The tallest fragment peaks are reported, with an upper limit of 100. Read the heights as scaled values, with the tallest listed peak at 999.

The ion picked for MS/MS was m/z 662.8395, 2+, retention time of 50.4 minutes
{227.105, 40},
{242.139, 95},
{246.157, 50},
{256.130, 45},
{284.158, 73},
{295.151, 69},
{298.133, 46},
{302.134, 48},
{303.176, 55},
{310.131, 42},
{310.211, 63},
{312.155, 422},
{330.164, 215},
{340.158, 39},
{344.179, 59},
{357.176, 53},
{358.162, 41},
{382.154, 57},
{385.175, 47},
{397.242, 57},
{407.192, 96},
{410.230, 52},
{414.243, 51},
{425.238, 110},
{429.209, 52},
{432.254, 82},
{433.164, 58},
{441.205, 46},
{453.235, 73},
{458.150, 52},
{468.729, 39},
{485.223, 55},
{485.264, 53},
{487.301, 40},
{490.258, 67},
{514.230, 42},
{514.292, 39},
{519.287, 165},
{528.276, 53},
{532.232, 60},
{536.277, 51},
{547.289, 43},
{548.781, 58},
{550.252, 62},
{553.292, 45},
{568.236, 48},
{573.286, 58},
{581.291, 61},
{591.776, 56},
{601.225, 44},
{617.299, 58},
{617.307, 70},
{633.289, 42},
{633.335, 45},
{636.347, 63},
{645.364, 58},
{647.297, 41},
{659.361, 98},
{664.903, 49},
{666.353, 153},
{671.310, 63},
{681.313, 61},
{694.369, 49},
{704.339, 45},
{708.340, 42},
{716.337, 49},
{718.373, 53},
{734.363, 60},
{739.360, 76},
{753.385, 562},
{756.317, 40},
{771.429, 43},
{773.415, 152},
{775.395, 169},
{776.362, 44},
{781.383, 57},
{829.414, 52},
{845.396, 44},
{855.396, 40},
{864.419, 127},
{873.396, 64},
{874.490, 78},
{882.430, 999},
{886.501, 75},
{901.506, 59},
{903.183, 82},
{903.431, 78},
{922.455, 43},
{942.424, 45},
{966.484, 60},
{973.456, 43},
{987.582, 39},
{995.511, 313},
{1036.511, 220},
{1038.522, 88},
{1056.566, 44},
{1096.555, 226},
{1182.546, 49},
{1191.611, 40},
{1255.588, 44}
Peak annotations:
- y2 +AR, 246.157
- y4 +VS, 432.254
- y5 +S, 519.287
- y6 +F, 666.353
- y7 +S, 753.385
- y8 +E, 882.430
- y9 +I, 995.511
- y10 +T, 1096.555
- y10²⁺, 548.781
- b3 +DIT, 330.164
- y4-H2O, 414.243
- y8-H2O, 864.419
- b3-H2O, 312.155
- b4-H2O, 425.238
- TIE internal, 344.179
Ranking:
  DITIESFSVSAR [confident, 99%]
Calculated monoisotopic mass: 1323.6670 Da; Precursor mass error: -2.0 ppm; Intensity explained: 42%; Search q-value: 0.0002; From protein: ABC transporter F family member 4 (ABCF4, Q9M1H3); Protein positions: 162-173; Neutral mass: 1323.664 Da; Stretches of unproven order: D1-I2, V9-S10, A11-R12

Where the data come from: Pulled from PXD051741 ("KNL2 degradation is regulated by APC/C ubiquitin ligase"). This one is from Arabidopsis thaliana. Recorded for this sample: extract: IgG bead affinity purification, in-gel tryptic digest. The digest was prepared with trypsin. The mass spectrometer used for acquisition was maXis.